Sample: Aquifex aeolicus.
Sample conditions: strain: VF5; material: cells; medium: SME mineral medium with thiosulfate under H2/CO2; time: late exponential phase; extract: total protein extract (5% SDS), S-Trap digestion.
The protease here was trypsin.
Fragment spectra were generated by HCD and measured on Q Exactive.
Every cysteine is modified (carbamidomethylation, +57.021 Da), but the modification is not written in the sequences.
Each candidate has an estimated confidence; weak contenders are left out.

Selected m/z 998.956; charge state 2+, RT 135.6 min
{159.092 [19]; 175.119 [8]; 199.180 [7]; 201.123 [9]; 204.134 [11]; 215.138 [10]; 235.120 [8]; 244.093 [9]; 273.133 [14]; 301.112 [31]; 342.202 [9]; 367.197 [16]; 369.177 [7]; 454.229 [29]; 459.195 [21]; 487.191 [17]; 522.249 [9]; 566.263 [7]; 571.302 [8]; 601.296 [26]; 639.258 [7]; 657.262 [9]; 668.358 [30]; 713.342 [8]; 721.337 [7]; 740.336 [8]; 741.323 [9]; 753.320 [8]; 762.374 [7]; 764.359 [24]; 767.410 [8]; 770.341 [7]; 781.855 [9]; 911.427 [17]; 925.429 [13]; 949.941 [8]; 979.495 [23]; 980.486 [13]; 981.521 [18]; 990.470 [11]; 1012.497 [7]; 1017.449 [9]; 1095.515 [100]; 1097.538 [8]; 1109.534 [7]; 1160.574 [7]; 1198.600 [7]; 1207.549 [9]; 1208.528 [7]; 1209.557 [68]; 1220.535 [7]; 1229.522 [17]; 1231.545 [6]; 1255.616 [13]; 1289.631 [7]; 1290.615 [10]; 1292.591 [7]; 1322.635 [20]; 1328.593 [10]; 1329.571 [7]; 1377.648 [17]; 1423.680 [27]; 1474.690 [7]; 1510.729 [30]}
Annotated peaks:
| m/z | ion |
|---|---|
| 204.134 | y2+ +GK |
| 367.197 | y3+ +Y |
| 454.229 | y4+ +S |
| 601.296 | y5+ +F |
| 764.359 | y6+ +Y |
| 911.427 | y7+ +F |
| 1095.515 | y9+ +PS |
| 1209.557 | y10+ +N |
| 1322.635 | y11+ +I |
| 1423.680 | y12+ +T |
| 1510.729 | y13+ +S |
| 301.112 | b3+ +ADN |
| 487.191 | b4+ +W |
| 657.262 | b6-H2O+ |
| 770.341 | b7-H2O+ |
| 459.195 | a4+ |
| 215.138 | TI internal |
| 159.092 | imm W |
Assignment: ADNWSTINPSFYFSYGK
How sure: 99%
Molecular formula: C94H125N21O28
Cleavages seen: 12 of 16
Source protein: Outer membrane protein c (oprC, O66812)
Observed mass: 1995.897 Da